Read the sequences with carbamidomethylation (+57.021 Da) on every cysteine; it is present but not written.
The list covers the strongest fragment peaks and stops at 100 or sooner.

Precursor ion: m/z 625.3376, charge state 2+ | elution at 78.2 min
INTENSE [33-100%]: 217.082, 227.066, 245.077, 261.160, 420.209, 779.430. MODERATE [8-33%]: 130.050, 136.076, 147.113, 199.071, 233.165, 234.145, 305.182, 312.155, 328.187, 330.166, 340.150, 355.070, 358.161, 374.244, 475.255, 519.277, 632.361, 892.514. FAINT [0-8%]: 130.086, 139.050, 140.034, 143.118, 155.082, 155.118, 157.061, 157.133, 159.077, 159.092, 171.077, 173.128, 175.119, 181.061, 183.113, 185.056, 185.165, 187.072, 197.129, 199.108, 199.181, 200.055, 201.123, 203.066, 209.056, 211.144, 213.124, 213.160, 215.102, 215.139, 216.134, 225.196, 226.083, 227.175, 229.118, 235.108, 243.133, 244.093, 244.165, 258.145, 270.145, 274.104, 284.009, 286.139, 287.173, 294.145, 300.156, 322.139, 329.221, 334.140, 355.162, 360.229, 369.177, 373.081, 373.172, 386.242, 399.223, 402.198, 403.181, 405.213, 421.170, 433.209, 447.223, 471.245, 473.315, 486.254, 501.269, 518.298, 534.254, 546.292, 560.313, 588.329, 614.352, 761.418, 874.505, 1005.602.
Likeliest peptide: (ac)-DSLIFLVDASK (confident, 99%)
Mods: acetylation on the N-terminus
Error: +0.4 ppm
Source protein: X-ray repair cross-complementing protein 6 (XRCC6, P12956)
Protein positions: 36-46
Order not fixed by the main ion series: D1-S2
What each peak is:
mz,ion
130.05,a1
130.09,y1-17
147.11,y1
159.08,int(AS)
173.13,int(SL-28)
183.11,int(SL-18)
185.17,int(LV-28)
187.07,int(DA)
199.18,int(LI-28)
201.12,int(SL)
213.16,int(LV)
215.10,int(VD)
216.13,y2-18
217.08,a2
227.07,b2-18
227.18,int(LI)
233.17,int(IF-28)
234.15,y2
245.08,b2
261.16,int(IF)
274.10,int(DAS)
286.14,int(VDA)
287.17,y3-18
305.18,y3
328.19,int(LVD)
330.17,a3
340.15,b3-18
358.16,b3
360.23,int(FLV)
373.17,int(VDAS)
374.24,int(LIF)
399.22,int(LVDA)
402.20,y4-18
403.18,y4-17
420.21,y4
471.25,b4
473.32,int(IFLV)
475.26,int(FLVD)
501.27,y5-18
519.28,y5
614.35,y6-18
632.36,y6
761.42,y7-18
779.43,y7
874.51,y8-18
892.51,y8
1005.60,y9

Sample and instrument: The sample under study is from Homo sapiens. Protease used: trypsin. Fragmented by HCD.